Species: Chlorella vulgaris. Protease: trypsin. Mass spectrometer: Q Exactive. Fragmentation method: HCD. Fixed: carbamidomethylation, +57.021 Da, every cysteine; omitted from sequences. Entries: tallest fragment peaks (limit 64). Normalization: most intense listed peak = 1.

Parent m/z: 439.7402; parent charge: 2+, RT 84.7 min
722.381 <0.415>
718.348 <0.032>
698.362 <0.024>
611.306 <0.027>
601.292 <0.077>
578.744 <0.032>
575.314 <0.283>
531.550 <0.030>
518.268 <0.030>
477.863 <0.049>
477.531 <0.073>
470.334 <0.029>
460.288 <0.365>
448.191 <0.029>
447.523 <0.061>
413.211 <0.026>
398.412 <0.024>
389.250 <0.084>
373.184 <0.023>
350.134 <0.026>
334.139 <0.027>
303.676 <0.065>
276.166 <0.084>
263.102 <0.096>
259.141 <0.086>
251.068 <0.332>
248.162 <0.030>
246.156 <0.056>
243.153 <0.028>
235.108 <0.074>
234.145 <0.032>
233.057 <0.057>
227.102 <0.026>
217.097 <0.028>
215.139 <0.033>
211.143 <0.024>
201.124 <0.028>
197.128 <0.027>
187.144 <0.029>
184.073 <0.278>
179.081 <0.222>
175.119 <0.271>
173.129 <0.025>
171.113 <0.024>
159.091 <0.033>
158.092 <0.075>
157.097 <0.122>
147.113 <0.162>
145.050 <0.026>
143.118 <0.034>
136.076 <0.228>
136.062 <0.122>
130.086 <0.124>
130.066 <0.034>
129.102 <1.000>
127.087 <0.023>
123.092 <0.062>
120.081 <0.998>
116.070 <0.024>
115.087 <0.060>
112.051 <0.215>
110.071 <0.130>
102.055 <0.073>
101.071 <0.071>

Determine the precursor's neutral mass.
The calculation (m/z − 1.00728) × 2 returns 877.466 Da.

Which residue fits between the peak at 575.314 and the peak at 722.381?
The peaks are 147.067 apart, matching phenylalanine (F) with residue mass 147.068.

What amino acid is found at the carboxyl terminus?
Arginine (R).

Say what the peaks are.
120.081 (immonium F), 129.102 (a2), 157.097 (b2), 158.092 (y1-NH3), 175.119 (y1), 187.144 (LT-CO internal), 197.128 (LT-H2O internal), 215.139 (LT internal), 235.108 (FD-CO internal), 259.141 (y2-NH3), 263.102 (FD internal), 276.166 (y2), 334.139 (FDA internal), 389.250 (y3), 460.288 (y4), 575.314 (y5), 722.381 (y6)

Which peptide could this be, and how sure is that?
GVFDALTR
How sure: confident
Other possibilities: none found

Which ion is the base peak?
Ion: a2. m/z: 129.102. Corresponds to the first 2 residues (GV), charge 1+, minus CO.

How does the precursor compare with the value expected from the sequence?
The calculated value is m/z 439.7402, and the resulting error is +0.1 ppm.

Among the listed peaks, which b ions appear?
b2.